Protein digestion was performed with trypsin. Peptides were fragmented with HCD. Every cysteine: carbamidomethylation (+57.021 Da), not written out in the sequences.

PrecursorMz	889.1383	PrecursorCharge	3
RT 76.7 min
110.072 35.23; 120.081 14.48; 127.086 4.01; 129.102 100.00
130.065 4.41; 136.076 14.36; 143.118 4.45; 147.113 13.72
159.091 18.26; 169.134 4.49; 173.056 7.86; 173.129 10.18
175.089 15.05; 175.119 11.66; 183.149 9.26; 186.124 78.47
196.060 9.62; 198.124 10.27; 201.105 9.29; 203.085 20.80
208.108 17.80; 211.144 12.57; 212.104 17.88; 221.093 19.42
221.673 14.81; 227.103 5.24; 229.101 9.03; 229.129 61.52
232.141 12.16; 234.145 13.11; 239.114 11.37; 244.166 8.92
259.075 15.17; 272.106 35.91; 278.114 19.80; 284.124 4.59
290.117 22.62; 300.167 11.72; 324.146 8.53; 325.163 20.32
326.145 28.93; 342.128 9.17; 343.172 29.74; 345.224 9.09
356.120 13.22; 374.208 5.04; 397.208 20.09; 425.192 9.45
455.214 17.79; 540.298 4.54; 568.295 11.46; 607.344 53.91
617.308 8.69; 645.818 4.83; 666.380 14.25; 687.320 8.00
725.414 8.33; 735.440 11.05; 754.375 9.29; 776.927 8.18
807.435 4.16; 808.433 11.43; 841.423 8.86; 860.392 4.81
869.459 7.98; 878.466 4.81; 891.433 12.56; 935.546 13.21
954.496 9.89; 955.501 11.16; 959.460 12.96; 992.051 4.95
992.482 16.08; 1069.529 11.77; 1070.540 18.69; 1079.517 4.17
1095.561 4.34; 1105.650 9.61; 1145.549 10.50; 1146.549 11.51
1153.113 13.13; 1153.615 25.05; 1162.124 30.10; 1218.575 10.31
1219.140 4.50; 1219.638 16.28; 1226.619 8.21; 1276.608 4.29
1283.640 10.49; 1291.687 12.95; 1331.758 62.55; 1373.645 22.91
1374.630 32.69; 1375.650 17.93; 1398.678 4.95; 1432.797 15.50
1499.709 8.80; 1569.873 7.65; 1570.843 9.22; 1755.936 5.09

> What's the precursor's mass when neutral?
With 1.00728 as the proton mass, (m/z − 1.00728) × 3 = 2664.393 Da.

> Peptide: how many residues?
23 residues.

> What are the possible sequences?
[Carbamyl]-GKNPEDLIWHTPEGISIKPLYSK (firm, 99%)

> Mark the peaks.
129.102 (y1-H2O); 1331.758 (y12); 229.129 (b2); 607.344 (y5); 110.072 (H immonium); 1162.124 (y20 2+); 343.172 (b3); 326.145 (b3-NH3); 1153.615 (y20-NH3 2+); 325.163 (b3-H2O); 397.208 (y3); 159.091 (W immonium); 212.104 (b2-NH3); 455.214 (internal PEDL); 1432.797 (y13); 136.076 (Y immonium); 666.380 (y12 2+); 147.113 (y1); 935.546 (y8); 1153.113 (y20-H2O 2+); 234.145 (y2); 568.295 (internal PEDLI); 735.440 (y6); 1105.650 (y10); 425.192 (internal WHT); 754.375 (internal PEDLIW); 342.128 (internal PED); 617.308 (b10 2+); 776.927 (y14-NH3 2+); 869.459 (y15-H2O 2+); 1569.873 (y14); 1755.936 (y15); 374.208 (internal PLY); 878.466 (y15 2+); 284.124 (internal PEG); 1219.140 (y21 2+); 1079.517 (b9-NH3)

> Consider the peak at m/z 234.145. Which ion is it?
m/z: 234.145 | Ion: y2 | Description: the last 2 residues (SK), charge 1+

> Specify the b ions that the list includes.
b2, b3 and b10.

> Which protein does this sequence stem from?
Methylmalonyl-CoA mutase, mitochondrial (MMUT, P22033), residues 53 to 75.

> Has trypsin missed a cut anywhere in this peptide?
Total missed: 1 (after K2).